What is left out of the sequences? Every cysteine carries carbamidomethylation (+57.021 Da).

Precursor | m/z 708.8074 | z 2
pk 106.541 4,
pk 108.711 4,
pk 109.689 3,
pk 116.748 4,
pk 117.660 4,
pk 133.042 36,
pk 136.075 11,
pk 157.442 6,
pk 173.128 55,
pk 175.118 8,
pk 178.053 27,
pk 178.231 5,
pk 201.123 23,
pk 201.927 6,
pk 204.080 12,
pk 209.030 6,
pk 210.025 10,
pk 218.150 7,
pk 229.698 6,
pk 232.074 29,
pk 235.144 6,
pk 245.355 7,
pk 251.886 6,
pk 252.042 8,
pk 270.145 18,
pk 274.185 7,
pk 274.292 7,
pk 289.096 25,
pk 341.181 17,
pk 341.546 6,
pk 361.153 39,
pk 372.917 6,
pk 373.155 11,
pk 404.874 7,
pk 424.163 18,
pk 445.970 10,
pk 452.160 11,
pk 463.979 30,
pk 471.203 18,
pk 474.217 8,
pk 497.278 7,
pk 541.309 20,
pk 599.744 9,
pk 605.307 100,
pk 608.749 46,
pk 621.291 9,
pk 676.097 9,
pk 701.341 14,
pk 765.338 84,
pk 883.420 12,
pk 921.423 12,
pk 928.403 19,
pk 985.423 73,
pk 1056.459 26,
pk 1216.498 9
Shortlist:
  SICAGYCPSM(ox)VR: likely
  SICAGYCP(ox)SMVR: long shot
Same sequence; the site is what is uncertain.
Source protein: Lutropin/choriogonadotropin subunit beta (LHB, P08751); Species: Equus caballus; Neutral mass: 1415.600 Da
Peak annotations (best match): 175.12 is y1 | 274.19 is y2 | 605.31 is y5 | 765.34 is y6 | 928.40 is y7 | 985.42 is y8 | 1056.46 is y9 | 1216.50 is y10 | 608.75 is y10++ | 201.12 is b2 | 361.15 is b3 | 541.31 is y5-CH4SO | 701.34 is y6-CH4SO | 921.42 is y8-CH4SO | 599.74 is y10-H2O++ | 471.20 is b5-H2O | 173.13 is a2 | 204.08 is int CA-CO | 232.07 is int CA | 289.10 is int CAG | 452.16 is int CAGY | 133.04 is imm(C(cam)) | 136.08 is imm(Y)

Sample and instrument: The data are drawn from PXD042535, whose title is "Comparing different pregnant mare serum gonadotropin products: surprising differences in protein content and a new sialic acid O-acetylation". Source organism: Equus caballus. The sample was digested using trypsin. Data acquired on Q Exactive.